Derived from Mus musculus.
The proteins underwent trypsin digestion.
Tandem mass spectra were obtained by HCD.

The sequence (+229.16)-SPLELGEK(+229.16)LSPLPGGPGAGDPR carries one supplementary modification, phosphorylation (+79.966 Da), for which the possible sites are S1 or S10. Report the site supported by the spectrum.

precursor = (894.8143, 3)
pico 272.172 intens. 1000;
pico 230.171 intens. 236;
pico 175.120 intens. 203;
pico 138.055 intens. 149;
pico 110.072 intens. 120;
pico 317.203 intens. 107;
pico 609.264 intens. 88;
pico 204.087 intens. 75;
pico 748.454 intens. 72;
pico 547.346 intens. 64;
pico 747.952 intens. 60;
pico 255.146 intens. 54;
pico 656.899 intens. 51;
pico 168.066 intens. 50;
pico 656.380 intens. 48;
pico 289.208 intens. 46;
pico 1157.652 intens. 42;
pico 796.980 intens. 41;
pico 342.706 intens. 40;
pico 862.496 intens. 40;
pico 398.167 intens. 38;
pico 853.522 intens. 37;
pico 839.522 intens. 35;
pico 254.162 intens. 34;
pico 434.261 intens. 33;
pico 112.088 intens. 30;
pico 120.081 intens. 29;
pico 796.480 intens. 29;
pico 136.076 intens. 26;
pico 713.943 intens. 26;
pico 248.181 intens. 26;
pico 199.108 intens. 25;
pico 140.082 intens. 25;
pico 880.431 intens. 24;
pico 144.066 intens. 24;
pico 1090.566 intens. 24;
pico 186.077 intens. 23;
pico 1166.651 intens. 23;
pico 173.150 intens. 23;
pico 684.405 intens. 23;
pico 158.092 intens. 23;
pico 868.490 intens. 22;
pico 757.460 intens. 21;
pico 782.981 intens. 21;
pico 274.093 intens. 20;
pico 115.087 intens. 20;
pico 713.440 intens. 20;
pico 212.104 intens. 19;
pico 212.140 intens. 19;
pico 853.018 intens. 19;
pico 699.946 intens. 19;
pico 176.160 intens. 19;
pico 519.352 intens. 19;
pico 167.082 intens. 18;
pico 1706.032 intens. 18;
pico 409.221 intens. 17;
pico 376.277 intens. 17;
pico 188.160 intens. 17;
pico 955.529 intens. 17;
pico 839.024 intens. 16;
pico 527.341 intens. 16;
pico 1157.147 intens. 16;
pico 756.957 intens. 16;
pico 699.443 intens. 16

Answer: S10 ((+229.16)-SPLELGEK(+229.16)LS(+79.97)PLPGGPGAGDPR). Ion(s) b1+ at 317.203, b4+ at 656.380 and b8++ at 656.899: match for S10, no match for S1.

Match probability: 0.99
Peak assignments: 272.172 = y2+, 230.171 = intact tag, 175.120 = y1+, 317.203 = b1+, 748.454 = b10-H3PO4++ iso1, 747.952 = b10-H3PO4++, 255.146 = y2-NH3+, 656.899 = b8++, 656.380 = b4+, 289.208 = a1+, 1157.652 = b20-H3PO4++ iso1, 796.980 = b11-H3PO4++ iso1, 398.167 = internal PGAGD, 853.522 = b12-H3PO4++ iso1, 254.162 = y2-H2O+, 112.088 = Imm-R-NH3, 796.480 = b11-H3PO4++, 713.943 = b9++ iso1, 880.431 = y10+, 1090.566 = y12+, 158.092 = y1-NH3+, 713.440 = b9++, 212.104 = internal PGG, 853.018 = b12-H3PO4++, 955.529 = b7+, 527.341 = b3+, 1157.147 = b20-H3PO4++